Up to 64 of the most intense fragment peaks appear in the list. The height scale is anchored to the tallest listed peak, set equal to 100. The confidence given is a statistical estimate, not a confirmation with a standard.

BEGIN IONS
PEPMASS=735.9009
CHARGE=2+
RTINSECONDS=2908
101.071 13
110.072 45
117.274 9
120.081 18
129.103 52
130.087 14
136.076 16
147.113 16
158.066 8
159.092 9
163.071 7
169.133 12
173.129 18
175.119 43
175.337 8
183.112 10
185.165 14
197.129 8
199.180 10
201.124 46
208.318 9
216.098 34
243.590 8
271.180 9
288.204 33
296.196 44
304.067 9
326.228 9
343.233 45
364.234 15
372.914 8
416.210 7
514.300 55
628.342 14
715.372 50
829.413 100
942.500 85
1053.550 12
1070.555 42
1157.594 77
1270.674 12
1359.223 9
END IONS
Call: LSLSQLNSNPELR [very strong]
PTMs: none | Elemental formula: C62H107N19O22 | Monoisotopic mass: 1469.7838 Da | Precursor error: +2.3 ppm | Bonds covered: 10 of 12 | Neutral mass: 1469.787 Da | Stretches of unproven order: L1-S2, P10-E11
Fragment assignments: 101.071 -> immonium Q, 173.129 -> a2, 175.119 -> y1, 183.112 -> b2-H2O, 201.124 -> b2, 216.098 -> int(SQ), 271.180 -> y2-NH3, 288.204 -> y2, 296.196 -> b3-H2O, 514.300 -> y4, 628.342 -> y5, 715.372 -> y6, 829.413 -> y7, 942.500 -> y8, 1070.555 -> y9, 1157.594 -> y10, 1270.674 -> y11

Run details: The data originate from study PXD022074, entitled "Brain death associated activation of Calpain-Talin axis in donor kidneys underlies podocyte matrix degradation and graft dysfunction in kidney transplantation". The analysed material came from Homo sapiens. Conditions of this sample: run type: fraction series; material: kidney cortex biopsy, pooled; fraction: gel slice 06. Digestion protease: trypsin. Instrument for these spectra: Q Exactive HF.